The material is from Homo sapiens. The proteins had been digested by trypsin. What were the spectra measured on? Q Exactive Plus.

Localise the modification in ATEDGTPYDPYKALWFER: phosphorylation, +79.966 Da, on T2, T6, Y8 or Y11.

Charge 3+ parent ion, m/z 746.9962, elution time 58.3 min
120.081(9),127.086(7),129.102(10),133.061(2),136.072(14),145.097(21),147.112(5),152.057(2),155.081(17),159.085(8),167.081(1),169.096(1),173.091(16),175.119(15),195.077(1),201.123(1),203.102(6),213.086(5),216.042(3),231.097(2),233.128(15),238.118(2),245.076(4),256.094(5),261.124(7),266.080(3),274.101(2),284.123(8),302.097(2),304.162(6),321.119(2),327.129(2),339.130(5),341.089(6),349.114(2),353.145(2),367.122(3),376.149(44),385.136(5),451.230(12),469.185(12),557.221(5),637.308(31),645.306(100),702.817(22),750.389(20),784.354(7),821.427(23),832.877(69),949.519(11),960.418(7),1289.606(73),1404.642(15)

Putting the modification on Y11 matches y9^2 at 645.306, y10^2 at 702.817 and y9 at 1289.606; putting it on Y8 does not. It is Y11, and not T6, that fits y9^2 at 645.306, y12^2 at 832.877 and y9 at 1289.606. y9^2 at 645.306, y12^2 at 832.877 and y9 at 1289.606 can be matched with the modification on Y11, but not with it on T2. It sits on Y11: ATEDGTPYDPY(+79.97)KALWFER.

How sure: 99%
Ions assigned:
120.08,immonium F
145.10,a2
155.08,b2-H2O
173.09,b2
175.12,y1
203.10,int TE-CO
213.09,int DP
216.04,immonium Y(ph)
231.10,int TE
233.13,int PY-CO
245.08,int ED
256.09,int DGT-H2O
261.12,int PY
274.10,int DGT
284.12,b3-H2O
302.10,int EDG
304.16,y2
341.09,int PY(+79.97)
376.15,int PYD
451.23,y3
469.19,int PY(+79.97)K
557.22,b6-H2O
637.31,y4
645.31,y9^2
702.82,y10^2
750.39,y5
784.35,y11^2
821.43,y6
832.88,y12^2
949.52,y7
960.42,y15-H2O^2
1289.61,y9
1404.64,y10